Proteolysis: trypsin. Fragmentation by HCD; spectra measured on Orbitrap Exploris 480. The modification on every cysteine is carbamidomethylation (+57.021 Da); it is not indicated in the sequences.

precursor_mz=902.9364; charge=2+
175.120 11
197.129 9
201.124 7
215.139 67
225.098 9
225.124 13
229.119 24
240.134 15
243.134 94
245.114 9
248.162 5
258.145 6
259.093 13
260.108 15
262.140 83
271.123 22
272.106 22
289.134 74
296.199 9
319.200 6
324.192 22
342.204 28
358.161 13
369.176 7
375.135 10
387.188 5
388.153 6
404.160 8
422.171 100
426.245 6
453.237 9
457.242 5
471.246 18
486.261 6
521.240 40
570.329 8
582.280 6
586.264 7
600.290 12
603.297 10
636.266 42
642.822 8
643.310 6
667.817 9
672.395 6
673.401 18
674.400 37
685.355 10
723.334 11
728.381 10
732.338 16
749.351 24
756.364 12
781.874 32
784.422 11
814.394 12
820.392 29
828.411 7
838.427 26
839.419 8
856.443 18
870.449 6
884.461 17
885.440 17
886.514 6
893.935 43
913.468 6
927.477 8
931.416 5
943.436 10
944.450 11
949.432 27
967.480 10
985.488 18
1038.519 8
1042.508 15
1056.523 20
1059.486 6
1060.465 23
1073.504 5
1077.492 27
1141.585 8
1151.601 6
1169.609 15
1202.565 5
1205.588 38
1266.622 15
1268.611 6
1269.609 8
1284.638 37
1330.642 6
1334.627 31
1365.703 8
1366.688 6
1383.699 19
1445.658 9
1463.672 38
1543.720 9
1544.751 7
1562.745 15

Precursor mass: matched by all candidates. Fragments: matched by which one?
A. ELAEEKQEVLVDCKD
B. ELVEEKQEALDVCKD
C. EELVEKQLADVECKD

B, that is, ELVEEKQEALDVCKD. Ion types: b and y; matched: 13 for A, 28 for B and 16 for C.

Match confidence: 0.99
Assigned peaks: 201.124 int. VE-CO, 215.139 a_2, 225.124 b_2-H2O, 229.119 int. VE, 240.134 int. EK-H2O, 243.134 b_2, 245.114 y_2-NH3, 258.145 int. EK, 259.093 int. EE, 260.108 int. VC, 262.140 y_2, 289.134 int. CK, 324.192 b_3-H2O, 342.204 b_3, 358.161 int. VEE, 369.176 int. EEK-H2O, 375.135 int. DVC, 387.188 int. EEK, 404.160 y_3-H2O, 422.171 y_3, 453.237 b_4-H2O, 457.242 int. KQEA, 471.246 b_4, 521.240 y_4, 582.280 b_5-H2O, 600.290 b_5, 603.297 y_10++, 636.266 y_5, 642.822 b_11++, 667.817 y_11++, 723.334 y_12-H2O++, 728.381 b_6, 732.338 y_12++, 749.351 y_6, 781.874 y_13++, 820.392 y_7, 839.419 b_7-NH3, 856.443 b_7, 893.935 precursor-H2O++, 931.416 y_8-H2O, 949.432 y_8, 967.480 b_8-H2O, 985.488 b_8, 1038.519 b_9-H2O, 1056.523 b_9, 1059.486 y_9-H2O, 1060.465 y_9-NH3, 1077.492 y_9, 1151.601 b_10-H2O, 1169.609 b_10, 1205.588 y_10, 1266.622 b_11-H2O, 1284.638 b_11, 1334.627 y_11, 1365.703 b_12-H2O, 1366.688 b_12-NH3, 1383.699 b_12, 1445.658 y_12-H2O, 1463.672 y_12, 1562.745 y_13